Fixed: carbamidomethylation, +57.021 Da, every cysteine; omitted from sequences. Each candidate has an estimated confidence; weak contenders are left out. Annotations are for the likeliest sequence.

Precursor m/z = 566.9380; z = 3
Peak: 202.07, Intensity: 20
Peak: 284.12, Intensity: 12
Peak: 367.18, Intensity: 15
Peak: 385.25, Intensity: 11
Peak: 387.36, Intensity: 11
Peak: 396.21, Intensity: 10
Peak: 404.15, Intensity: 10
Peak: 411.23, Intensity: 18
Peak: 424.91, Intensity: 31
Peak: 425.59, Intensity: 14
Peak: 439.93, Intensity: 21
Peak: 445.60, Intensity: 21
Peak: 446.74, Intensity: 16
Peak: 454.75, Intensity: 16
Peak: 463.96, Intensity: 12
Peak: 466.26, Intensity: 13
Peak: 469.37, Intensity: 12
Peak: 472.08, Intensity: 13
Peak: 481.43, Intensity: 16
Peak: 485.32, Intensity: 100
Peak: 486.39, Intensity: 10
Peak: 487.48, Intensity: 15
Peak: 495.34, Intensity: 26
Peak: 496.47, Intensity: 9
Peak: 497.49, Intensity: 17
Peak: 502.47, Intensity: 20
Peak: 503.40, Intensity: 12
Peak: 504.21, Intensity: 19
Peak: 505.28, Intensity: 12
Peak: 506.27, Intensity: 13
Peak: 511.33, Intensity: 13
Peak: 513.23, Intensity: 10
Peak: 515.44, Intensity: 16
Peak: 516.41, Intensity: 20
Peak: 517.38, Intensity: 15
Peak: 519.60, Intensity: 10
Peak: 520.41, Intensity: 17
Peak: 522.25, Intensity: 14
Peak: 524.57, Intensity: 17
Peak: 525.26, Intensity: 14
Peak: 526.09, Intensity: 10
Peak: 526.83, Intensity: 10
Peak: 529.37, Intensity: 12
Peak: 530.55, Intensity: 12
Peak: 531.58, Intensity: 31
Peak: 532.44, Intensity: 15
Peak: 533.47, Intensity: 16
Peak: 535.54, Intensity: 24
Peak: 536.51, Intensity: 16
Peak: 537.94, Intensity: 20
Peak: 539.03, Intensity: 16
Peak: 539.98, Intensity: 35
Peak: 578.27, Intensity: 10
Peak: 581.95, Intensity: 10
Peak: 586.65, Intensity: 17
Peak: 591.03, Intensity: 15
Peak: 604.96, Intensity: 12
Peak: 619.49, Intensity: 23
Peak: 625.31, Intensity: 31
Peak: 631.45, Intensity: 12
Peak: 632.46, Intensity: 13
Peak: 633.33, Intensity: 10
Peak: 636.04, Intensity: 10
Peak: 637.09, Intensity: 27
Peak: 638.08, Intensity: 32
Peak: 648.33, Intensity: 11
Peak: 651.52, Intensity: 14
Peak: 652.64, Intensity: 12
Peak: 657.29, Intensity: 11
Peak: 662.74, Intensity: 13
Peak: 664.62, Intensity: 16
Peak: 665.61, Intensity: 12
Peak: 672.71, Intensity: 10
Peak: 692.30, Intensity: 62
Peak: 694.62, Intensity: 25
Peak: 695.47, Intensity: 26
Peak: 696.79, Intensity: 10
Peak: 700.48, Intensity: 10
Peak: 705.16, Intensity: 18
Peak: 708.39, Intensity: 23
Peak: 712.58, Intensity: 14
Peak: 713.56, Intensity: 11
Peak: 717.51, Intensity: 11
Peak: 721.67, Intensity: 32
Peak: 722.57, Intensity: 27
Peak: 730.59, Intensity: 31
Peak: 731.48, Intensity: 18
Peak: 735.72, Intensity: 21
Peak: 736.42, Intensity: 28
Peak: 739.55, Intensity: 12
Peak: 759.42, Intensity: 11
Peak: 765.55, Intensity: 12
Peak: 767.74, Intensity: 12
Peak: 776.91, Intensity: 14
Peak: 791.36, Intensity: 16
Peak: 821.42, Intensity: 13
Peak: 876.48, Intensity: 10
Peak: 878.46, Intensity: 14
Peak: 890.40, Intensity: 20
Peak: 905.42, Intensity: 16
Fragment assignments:
578.27 → y4
692.30 → y5 +N
791.36 → y6 +V
878.46 → y7 +S
439.93 → y7^2
730.59 → y13^2
708.39 → b7
821.42 → b8 +L
411.23 → b8^2
454.75 → b9^2 +S
504.21 → b10^2 +V
776.91 → b14^2
Ranked matches: {"THPSDLGLSVNCQE[Methyl]K": "80%", "another sequence or form": "20%"}
Measured neutral mass: 1697.792 Da

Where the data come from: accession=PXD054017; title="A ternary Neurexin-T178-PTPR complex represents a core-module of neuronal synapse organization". Organisms in this study: Mus musculus and Rattus norvegicus. Recorded for this sample: material: brain membrane fraction; treatment: affinity purification with anti-PTPRS; method: Orbitrap Elite, CID top10. Protein digestion was performed with trypsin. Ions fragmented via CID. The fragment scans are low resolution (about ±0.5 m/z).